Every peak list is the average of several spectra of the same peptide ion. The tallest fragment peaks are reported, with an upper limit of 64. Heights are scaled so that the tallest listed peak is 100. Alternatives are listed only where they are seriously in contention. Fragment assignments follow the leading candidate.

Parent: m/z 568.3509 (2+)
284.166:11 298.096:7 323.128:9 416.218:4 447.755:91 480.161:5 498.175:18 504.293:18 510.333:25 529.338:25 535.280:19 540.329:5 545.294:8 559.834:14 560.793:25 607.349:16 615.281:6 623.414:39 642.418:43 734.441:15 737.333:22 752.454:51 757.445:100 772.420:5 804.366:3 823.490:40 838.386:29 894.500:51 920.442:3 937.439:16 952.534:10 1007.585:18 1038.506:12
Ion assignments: 529.34 (y5) | 642.42 (y6 +L) | 757.45 (y7 +D) | 894.50 (y8 +H) | 447.76 (y8(2+)) | 1007.59 (y9 +L) | 504.29 (y9(2+)) | 607.35 (b5) | 559.83 (p-17(2+))
Best hit: KLHDLLAVAR
Reliability: 99%
Alternative assignments: none
Backbone bonds with an ion: 5 of 9

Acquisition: Organism: Zea mays. The fragments were produced by CID.